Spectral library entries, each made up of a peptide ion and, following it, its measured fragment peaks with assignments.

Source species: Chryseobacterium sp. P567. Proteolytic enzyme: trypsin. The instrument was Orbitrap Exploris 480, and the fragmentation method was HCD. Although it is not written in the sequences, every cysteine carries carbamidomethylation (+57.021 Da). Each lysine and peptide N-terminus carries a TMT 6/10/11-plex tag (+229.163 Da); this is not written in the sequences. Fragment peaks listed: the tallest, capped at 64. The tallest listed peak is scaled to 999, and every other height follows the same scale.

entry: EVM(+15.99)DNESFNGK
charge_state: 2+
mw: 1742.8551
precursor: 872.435
mz: [1586.736, 1522.738, 1521.728, 1505.714, 1504.722, 1450.700, 1321.667, 1311.569, 1304.605, 1286.590, 1248.559, 1247.577, 1222.589, 1164.898, 1139.548, 1133.537, 1024.530, 1007.496, 986.461, 964.493, 963.421, 910.483, 899.428, 863.925, 863.428, 855.441, 840.435, 831.922, 831.433, 815.541, 815.451, 814.451, 787.455, 782.922, 781.439, 770.387, 720.343, 702.371, 701.366, 694.407, 674.378, 656.346, 603.301, 602.294, 575.306, 574.302, 570.306, 558.346, 547.340, 541.318, 473.255, 458.281, 433.297, 430.286, 376.276, 359.213, 344.212, 331.218, 273.213, 248.181, 230.170, 202.078, 176.160, 175.119]
rel_int: [31, 101, 44, 26, 15, 15, 38, 13, 14, 11, 11, 15, 47, 17, 30, 16, 85, 15, 21, 27, 16, 29, 32, 39, 20, 14, 999, 102, 49, 12, 109, 12, 13, 13, 74, 15, 19, 124, 46, 36, 41, 99, 124, 75, 26, 12, 11, 11, 50, 29, 24, 78, 65, 118, 27, 118, 23, 46, 17, 15, 180, 432, 14, 11]
label: [null, null, null, null, null, null, "y10-CH4SO", "b9", null, "y9", null, "b9-CH4SO", "y9-CH4SO", null, "y8", "b8-CH4SO", "y7", "y7-NH3", "b7-CH4SO", null, "b6", "y6", "b6-CH4SO", "precursor-NH3 2+", "precursor-H2O 2+", null, "precursor-CH4SO 2+", null, null, null, null, null, null, null, "y5", "b5-CH4SO", "b4", null, null, "y4", null, "b4-CH4SO", null, null, null, null, null, null, "y3", "b3-CH4SO", null, "b2", "y2", "a2", "y1", "b1", null, "a1", null, null, "intact tag", null, null, null]
Confidence in the match: 99%

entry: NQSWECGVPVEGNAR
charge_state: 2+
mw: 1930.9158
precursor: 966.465
mz: [1774.792, 1773.779, 1759.777, 1757.773, 1756.769, 1702.760, 1588.708, 1571.691, 1515.700, 1460.656, 1386.660, 1373.632, 1190.545, 1187.543, 1173.515, 1169.533, 1162.550, 1091.476, 1058.500, 1034.453, 1006.457, 1004.028, 957.951, 957.460, 920.959, 898.471, 874.422, 846.427, 841.453, 827.482, 745.381, 742.384, 725.356, 717.387, 682.351, 568.271, 559.303, 546.262, 531.308, 529.236, 472.271, 444.277, 417.220, 400.189, 383.193, 376.276, 361.239, 344.213, 343.173, 326.171, 316.218, 248.180, 247.196, 246.156, 230.170, 225.165, 218.065, 202.089, 202.077, 200.055, 176.160, 175.118, 169.133, 158.092]
rel_int: [385, 134, 50, 67, 46, 150, 144, 45, 85, 248, 71, 155, 660, 236, 49, 62, 275, 432, 312, 124, 51, 57, 588, 232, 47, 191, 298, 55, 47, 214, 170, 663, 195, 135, 43, 44, 297, 90, 84, 54, 258, 174, 424, 45, 47, 71, 79, 351, 52, 63, 70, 41, 69, 67, 464, 45, 74, 47, 999, 60, 41, 236, 70, 45]
label: [null, null, null, null, null, null, "y14", "y14-NH3", "b11", "y13", "b10", "y12", "b8", "y11", "b8-NH3", "y11-H2O", "a8", "b7", "y10", "b6", "a6", null, "precursor-NH3 2+", "precursor-H2O 2+", null, "y9", "b5", "a5", "y8", null, "b4", "y7", "y7-NH3", "a4", null, "PVEGNA internal", "b3", "y5", "a3", "y5-NH3", "b2", "a2", "y4", "y4-NH3", "PVEG internal", null, null, "b1", "y3-NH3", "PVE internal", "a1", null, null, "y2", "intact tag", null, null, null, null, null, null, "y1", null, "y1-NH3"]
Confidence in the match: 99%